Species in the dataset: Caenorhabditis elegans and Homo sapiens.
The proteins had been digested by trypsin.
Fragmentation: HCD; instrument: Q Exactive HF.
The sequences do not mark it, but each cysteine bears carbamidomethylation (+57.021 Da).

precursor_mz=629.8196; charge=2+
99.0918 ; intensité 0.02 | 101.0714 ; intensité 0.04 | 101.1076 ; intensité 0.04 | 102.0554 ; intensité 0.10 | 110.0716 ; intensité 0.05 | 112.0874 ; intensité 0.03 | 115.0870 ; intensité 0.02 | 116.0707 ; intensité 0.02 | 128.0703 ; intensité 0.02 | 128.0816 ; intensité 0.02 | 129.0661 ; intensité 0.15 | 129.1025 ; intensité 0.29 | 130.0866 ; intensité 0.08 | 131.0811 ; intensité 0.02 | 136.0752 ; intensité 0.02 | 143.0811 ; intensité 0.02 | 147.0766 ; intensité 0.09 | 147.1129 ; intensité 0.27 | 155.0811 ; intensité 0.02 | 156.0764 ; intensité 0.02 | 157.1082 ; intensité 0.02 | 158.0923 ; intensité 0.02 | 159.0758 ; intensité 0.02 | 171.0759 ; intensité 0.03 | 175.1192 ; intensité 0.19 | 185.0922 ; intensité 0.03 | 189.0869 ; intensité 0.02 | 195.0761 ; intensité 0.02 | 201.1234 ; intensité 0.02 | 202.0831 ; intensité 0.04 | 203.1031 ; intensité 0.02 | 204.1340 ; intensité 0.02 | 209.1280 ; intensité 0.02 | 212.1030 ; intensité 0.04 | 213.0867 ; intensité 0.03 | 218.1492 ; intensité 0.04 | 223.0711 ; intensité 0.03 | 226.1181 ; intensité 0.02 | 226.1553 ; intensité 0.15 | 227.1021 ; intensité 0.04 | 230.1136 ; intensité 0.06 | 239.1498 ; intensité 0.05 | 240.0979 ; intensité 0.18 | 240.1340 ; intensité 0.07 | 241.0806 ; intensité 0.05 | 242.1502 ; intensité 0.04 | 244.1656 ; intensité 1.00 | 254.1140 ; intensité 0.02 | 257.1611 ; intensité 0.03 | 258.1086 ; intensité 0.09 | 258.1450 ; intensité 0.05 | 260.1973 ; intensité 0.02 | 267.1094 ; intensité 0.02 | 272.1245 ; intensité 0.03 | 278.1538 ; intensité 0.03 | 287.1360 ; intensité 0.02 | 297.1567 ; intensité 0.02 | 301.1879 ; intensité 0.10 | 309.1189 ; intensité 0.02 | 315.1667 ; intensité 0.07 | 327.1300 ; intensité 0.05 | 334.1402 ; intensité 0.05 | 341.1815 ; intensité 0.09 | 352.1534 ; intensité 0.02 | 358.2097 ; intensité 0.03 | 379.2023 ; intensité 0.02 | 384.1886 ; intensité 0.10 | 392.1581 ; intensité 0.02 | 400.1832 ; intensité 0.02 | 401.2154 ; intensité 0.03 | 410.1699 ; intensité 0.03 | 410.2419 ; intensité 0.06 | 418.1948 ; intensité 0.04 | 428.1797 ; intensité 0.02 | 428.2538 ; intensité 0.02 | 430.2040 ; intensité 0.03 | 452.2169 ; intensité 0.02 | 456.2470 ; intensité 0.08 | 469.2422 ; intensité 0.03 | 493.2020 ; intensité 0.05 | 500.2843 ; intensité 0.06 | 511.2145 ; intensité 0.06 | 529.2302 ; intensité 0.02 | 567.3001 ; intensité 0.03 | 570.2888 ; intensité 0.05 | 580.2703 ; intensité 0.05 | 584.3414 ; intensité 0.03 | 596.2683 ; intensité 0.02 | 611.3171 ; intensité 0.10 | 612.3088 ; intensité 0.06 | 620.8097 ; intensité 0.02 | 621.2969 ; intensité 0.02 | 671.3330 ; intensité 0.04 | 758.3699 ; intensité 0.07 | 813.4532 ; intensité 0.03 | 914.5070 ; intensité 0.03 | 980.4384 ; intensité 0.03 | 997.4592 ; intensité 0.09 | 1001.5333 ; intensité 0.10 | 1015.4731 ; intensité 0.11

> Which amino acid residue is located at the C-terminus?
Residue: lysine (K).

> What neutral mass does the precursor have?
Mass (neutral) 1257.625 Da, computed as (m/z − 1.00728) × 2.

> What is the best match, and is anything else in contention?
* EQSTTQKPDPK (confidence 99%)

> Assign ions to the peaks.
y1 (147.1129), y2 (244.1656), y4 (456.2470), y5 (584.3414), y7 (813.4532), y8 (914.5070), y9 (1001.5333), b2 (258.1086), b9 (1015.4731), y1-H2O (129.1025), y1-NH3 (130.0866), y2-H2O (226.1553), y3-H2O (341.1815), b2-H2O (240.0979), b2-NH3 (241.0806), b3-H2O (327.1300), b4-H2O (428.1797), b5-H2O (529.2302), b9-H2O (997.4592), a1 (102.0554), a2 (230.1136), prec-H2O(2+) (620.8097), prec-NH3(2+) (621.2969), int ST-H2O (171.0759), int PD-CO (185.0922), int ST (189.0869), int TT (203.1031), int PD (213.0867), int QK (257.1611), int TQK (358.2097), int QSTT (418.1948), int QKPD (469.2422), Q immonium (101.0714), K immonium (101.1076)

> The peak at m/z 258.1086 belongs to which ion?
mz=258.1086; ion=b2; description=the first 2 residues (EQ), charge 1+